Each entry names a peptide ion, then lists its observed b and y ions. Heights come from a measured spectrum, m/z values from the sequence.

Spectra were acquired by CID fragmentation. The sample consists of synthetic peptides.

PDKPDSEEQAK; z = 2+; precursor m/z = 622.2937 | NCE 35
213.087 : 4 b2; 218.150 : 1 y2; 341.182 : 13 b3; 346.208 : 2 y3; 438.235 : 2 b4; 449.693 : 1 b8++;
452.206 : 2 y8++; 475.251 : 5 y4; 513.722 : 2 b9++; 516.254 : 53 y9++; 549.241 : 2 b10++; 553.262 : 9 b5;
573.767 : 5 y10++; 604.294 : 18 y5; 640.294 : 1 b6; 691.326 : 16 y6; 769.336 : 4 b7; 806.353 : 5 y7;
898.379 : 4 b8; 903.405 : 100 y8; 1026.438 : 3 b9; 1031.500 : 4 y9; 1097.475 : 5 b10; 1146.527 : 1 y10

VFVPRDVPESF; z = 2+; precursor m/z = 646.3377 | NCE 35
247.144 : 34 b2; 253.118 : 12 y2; 346.213 : 21 b3; 455.761 : 2 b8++; 473.735 : 6 y8++; 479.214 : 78 y4;
520.282 : 5 b9++; 523.269 : 24 y9++; 563.798 : 48 b10++; 578.282 : 4 y5; 596.803 : 2 y10++; 599.366 : 2 b5;
714.393 : 5 b6; 813.462 : 100 b7; 910.515 : 1 b8; 946.463 : 88 y8; 1039.557 : 21 b9; 1045.531 : 20 y9;
1126.589 : 6 b10

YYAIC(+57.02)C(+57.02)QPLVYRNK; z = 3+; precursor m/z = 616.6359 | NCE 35
327.134 : 12 b2; 398.171 : 7 b3; 511.255 : 1 b4; 580.320 : 1 y4; 589.311 : 4 y9++; 669.326 : 22 y10++;
725.868 : 14 y11++; 761.387 : 100 y12++; 842.919 : 6 y13++

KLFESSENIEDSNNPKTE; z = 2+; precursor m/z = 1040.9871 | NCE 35
377.203 : 5 y3; 389.255 : 3 b3; 474.256 : 56 y4; 518.297 : 12 b4; 524.769 : 2 b9++; 573.767 : 3 y10++;
588.299 : 18 y5; 589.290 : 4 b10++; 605.329 : 9 b5; 630.789 : 3 y11++; 692.361 : 10 b6; 695.310 : 4 y12++;
702.342 : 8 y6; 738.826 : 2 y13++; 747.341 : 2 b13++; 782.342 : 3 y14++; 789.374 : 100 y7; 804.363 : 6 b14++;
821.404 : 28 b7; 846.863 : 6 y15++; 852.889 : 3 b15++; 904.401 : 56 y8; 916.937 : 10 b16++; 920.398 : 18 y16++;
935.447 : 22 b8; 967.461 : 67 b17++; 976.940 : 38 y17++; 1033.443 : 17 y9; 1048.531 : 28 b9; 1146.527 : 24 y10;
1177.573 : 41 b10; 1260.570 : 39 y11; 1292.600 : 100 b11; 1379.633 : 8 b12; 1389.613 : 20 y12; 1476.645 : 23 y13;
1493.675 : 22 b13; 1563.677 : 33 y14; 1607.718 : 89 b14; 1692.719 : 13 y15; 1704.771 : 3 b15; 1839.788 : 14 y16;
1952.872 : 4 y17

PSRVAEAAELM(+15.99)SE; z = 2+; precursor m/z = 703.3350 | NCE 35
235.092 : 11 y2; 341.193 : 28 b3; 356.193 : 3 b7++; 382.128 : 17 y3; 391.711 : 3 b8++; 440.262 : 17 b4;
456.233 : 11 b9++; 495.212 : 14 y4; 511.299 : 22 b5; 512.775 : 14 b10++; 586.292 : 58 b11++; 611.293 : 6 y11++;
624.255 : 17 y5; 629.808 : 22 b12++; 640.341 : 100 b6; 654.809 : 19 y12++; 695.292 : 61 y6; 711.378 : 89 b7;
766.329 : 22 y7; 782.416 : 50 b8; 895.371 : 8 y8; 911.458 : 50 b9; 966.408 : 8 y9; 1024.542 : 44 b10;
1065.477 : 11 y10; 1171.578 : 17 b11; 1221.578 : 3 y11

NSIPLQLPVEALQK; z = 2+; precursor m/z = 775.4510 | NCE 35
315.166 : 19 b3; 459.293 : 2 y4; 569.845 : 2 y10++; 588.335 : 2 y5; 618.372 : 100 y11++; 653.362 : 3 b6;
674.914 : 16 y12++; 718.430 : 1 y13++; 766.446 : 12 b7; 784.456 : 23 y7; 897.540 : 13 y8; 962.567 : 1 b9;
1025.599 : 5 y9; 1091.609 : 1 b10; 1138.683 : 2 y10; 1235.736 : 90 y11; 1403.789 : 1 b13

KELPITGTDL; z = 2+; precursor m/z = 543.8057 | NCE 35
247.129 : 17 y2; 258.145 : 4 b2; 348.177 : 4 y3; 371.229 : 86 b3; 405.198 : 25 y4; 420.745 : 3 b8++;
468.282 : 5 b4; 478.258 : 27 b9++; 506.246 : 86 y5; 581.366 : 100 b5; 619.330 : 3 y6; 682.413 : 50 b6;
716.383 : 95 y7; 739.435 : 8 b7; 829.467 : 6 y8; 840.483 : 25 b8; 955.509 : 23 b9

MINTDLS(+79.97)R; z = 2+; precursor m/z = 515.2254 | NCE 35
175.119 : 33 y1; 245.132 : 54 b2; 285.618 : 2 y4++; 336.142 : 7 y5++; 342.117 : 7 y2; 359.175 : 41 b3;
393.163 : 13 y6++; 449.705 : 15 y7++; 455.201 : 17 y3; 460.222 : 13 b4; 570.228 : 12 y4; 575.249 : 18 b5;
671.276 : 30 y5; 688.333 : 27 b6; 785.319 : 100 y6; 855.332 : 14 b7; 898.403 : 12 y7

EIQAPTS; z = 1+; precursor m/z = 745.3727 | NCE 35
304.150 : 70 y3; 371.193 : 27 b3; 375.187 : 27 y4; 442.230 : 100 b4; 503.246 : 22 y5; 539.282 : 7 b5;
616.330 : 1 y6; 640.330 : 20 b6

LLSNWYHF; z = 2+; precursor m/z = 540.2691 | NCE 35
227.175 : 20 b2; 303.145 : 3 y2; 314.207 : 3 b3; 383.669 : 1 y5++; 427.185 : 100 y6++; 428.250 : 4 b4;
457.730 : 3 b7++; 466.208 : 14 y3; 483.727 : 10 y7++; 614.330 : 4 b5; 652.288 : 6 y4; 766.331 : 6 y5;
777.393 : 1 b6; 853.363 : 81 y6; 914.452 : 1 b7; 966.447 : 3 y7

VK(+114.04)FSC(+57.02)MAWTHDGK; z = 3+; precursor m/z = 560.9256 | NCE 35
204.134 : 15 y2; 228.614 : 1 y4++; 279.138 : 2 y5++; 288.661 : 3 b4++; 319.161 : 11 y3; 342.214 : 10 b2;
368.676 : 3 b5++; 372.177 : 12 y6++; 407.696 : 8 y7++; 434.196 : 5 b6++; 456.220 : 16 y4; 469.715 : 3 b7++;
473.216 : 6 y8++; 489.282 : 7 b3; 553.231 : 6 y9++; 576.314 : 3 b4; 596.747 : 12 y10++; 613.278 : 3 b9++;
670.282 : 100 y11++; 681.808 : 5 b10++; 736.345 : 21 b5; 739.321 : 46 b11++; 743.347 : 47 y6; 767.832 : 7 b12++;
791.350 : 17 y12++; 814.384 : 21 y7; 867.385 : 13 b6; 938.422 : 19 b7; 945.425 : 3 y8; 1124.502 : 2 b8;
1225.549 : 1 b9

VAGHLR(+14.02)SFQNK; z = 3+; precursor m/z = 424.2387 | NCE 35
171.113 : 5 b2; 324.701 : 1 b6++; 365.193 : 1 b4; 397.219 : 3 y6++; 453.761 : 5 y7++; 478.277 : 1 b5;
505.780 : 2 b9++; 522.291 : 6 y8++; 550.802 : 100 y9++; 562.802 : 4 b10++; 586.320 : 66 y10++

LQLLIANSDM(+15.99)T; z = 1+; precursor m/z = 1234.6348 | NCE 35
355.234 : 6 b3; 382.128 : 6 y3; 468.318 : 12 b4; 469.160 : 11 y4; 581.402 : 37 b5; 583.203 : 30 y5;
652.439 : 36 b6; 654.240 : 100 y6; 766.482 : 31 b7; 767.324 : 87 y7; 853.514 : 18 b8; 880.408 : 22 y8;
968.541 : 34 b9; 993.492 : 20 y9; 1115.577 : 46 b10; 1121.551 : 2 y10

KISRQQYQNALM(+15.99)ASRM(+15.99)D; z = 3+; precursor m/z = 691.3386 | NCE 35
371.222 : 11 b6++; 428.189 : 11 y7++; 437.181 : 11 y3; 452.754 : 11 b7++; 485.319 : 11 b4; 516.783 : 32 b8++;
524.213 : 32 y4; 573.804 : 42 b9++; 595.250 : 89 y5; 609.323 : 74 b10++; 613.378 : 5 b5; 665.865 : 63 b11++;
666.290 : 58 y11++; 739.383 : 21 b12++; 741.437 : 11 b6; 742.286 : 100 y6; 774.901 : 21 b13++; 818.417 : 11 b14++;
855.370 : 68 y7; 872.399 : 5 y14++; 896.468 : 32 b15++; 904.500 : 16 b7; 915.915 : 84 y15++; 926.407 : 26 y8;
972.457 : 89 y16++; 1032.558 : 11 b8; 1040.450 : 26 y9; 1217.639 : 5 b10